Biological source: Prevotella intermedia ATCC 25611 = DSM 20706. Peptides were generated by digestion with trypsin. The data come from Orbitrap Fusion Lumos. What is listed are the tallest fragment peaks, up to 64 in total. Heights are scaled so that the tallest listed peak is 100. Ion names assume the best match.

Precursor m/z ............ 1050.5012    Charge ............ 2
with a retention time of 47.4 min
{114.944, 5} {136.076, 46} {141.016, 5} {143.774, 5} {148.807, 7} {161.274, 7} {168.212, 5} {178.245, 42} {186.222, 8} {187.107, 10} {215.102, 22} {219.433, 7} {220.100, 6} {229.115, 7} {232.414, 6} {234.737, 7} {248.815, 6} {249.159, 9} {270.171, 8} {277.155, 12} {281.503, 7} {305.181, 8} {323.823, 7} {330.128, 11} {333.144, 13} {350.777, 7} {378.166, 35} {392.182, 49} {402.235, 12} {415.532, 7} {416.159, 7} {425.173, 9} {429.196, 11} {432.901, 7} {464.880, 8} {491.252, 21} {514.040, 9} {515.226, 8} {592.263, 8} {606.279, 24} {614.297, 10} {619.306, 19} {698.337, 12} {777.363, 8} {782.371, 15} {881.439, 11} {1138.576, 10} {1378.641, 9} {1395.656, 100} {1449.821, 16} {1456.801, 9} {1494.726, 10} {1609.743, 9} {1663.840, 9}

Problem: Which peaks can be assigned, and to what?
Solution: y13 at 1395.656, YID internal at 392.182, imm. Y at 136.076, b3 at 378.166, b5 at 606.279, b2 at 215.102, b4 at 491.252, y6 at 619.306, y7 at 782.371, y13^2+ at 698.337, YI internal at 277.155, y8 at 881.439, PC(cam)GTVV internal at 614.297, y14 at 1494.726, y11 at 1138.576, a2 at 187.107, YI-CO internal at 249.159, y15 at 1609.743, y13-NH3 at 1378.641, y3 at 305.181, PC(cam)GTV internal at 515.226, PC(cam)GT internal at 416.159

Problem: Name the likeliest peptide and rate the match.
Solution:
1. DVYIDVPC(cam)GTVVYNAETGK	99%

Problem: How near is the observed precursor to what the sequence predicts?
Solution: The computed m/z is 1050.5013; the error is therefore -0.1 ppm.

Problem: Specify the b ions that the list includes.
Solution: b2, b3, b4 and b5.

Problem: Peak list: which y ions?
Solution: y3, y6, y7, y8, y11, y13, y14 and y15.